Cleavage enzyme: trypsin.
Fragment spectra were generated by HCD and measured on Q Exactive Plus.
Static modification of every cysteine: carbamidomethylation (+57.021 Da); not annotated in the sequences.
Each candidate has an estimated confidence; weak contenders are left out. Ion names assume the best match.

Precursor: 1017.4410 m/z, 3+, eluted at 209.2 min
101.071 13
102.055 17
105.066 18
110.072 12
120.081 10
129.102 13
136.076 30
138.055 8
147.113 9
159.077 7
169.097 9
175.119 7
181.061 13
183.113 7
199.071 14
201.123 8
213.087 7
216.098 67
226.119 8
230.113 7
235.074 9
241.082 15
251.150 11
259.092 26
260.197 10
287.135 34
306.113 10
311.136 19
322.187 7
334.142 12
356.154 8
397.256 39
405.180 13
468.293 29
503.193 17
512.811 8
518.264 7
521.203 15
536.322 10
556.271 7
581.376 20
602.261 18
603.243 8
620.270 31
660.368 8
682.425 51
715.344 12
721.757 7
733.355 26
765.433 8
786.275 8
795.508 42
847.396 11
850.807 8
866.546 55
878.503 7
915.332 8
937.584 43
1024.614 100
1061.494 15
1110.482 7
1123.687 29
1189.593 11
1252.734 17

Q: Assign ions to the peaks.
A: [(101.071, "Imm-Q"), (102.055, "Imm-E"), (110.072, "Imm-H"), (129.102, "y1-H2O"), (147.113, "y1"), (159.077, "int(AS)"), (199.071, "b2-NH3"), (216.098, "b2"), (230.113, "int(SAA)"), (235.074, "int(SM(+15.99))"), (241.082, "int(EE-H2O)"), (251.150, "int(HL)"), (259.092, "int(EE)"), (260.197, "y2"), (287.135, "b3"), (306.113, "int(ASM(+15.99))"), (322.187, "int(LAH)"), (334.142, "int(SM(+15.99)V)"), (356.154, "b4-H2O"), (397.256, "y3"), (405.180, "int(ASM(+15.99)V)"), (468.293, "y4"), (503.193, "b5-H2O"), (512.811, "y10++"), (521.203, "b5"), (556.271, "b6-CH4SO"), (581.376, "y5"), (602.261, "b6-H2O"), (603.243, "b6-NH3"), (620.270, "b6"), (682.425, "y6"), (715.344, "b7-H2O"), (733.355, "b7"), (795.508, "y7"), (847.396, "b8"), (866.546, "y8"), (937.584, "y9"), (1024.614, "y10"), (1110.482, "y20-H3PO4++"), (1123.687, "y11"), (1252.734, "y12")]

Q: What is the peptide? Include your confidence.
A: SQASM(+15.99)VINS(+79.97)DT(+79.97)DDEEEVSAALTLAHLK
Posterior probability: 99%

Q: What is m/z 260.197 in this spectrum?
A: For m/z 260.197, the assignment is y2: the last 2 residues (LK), charge 1+.

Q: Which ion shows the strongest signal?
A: Assignment for m/z 1024.614: y10, i.e. the last 10 residues (SAALTLAHLK), charge 1+.

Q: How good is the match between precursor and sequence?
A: The error is +4.4 ppm, given a calculated m/z of 1017.4365.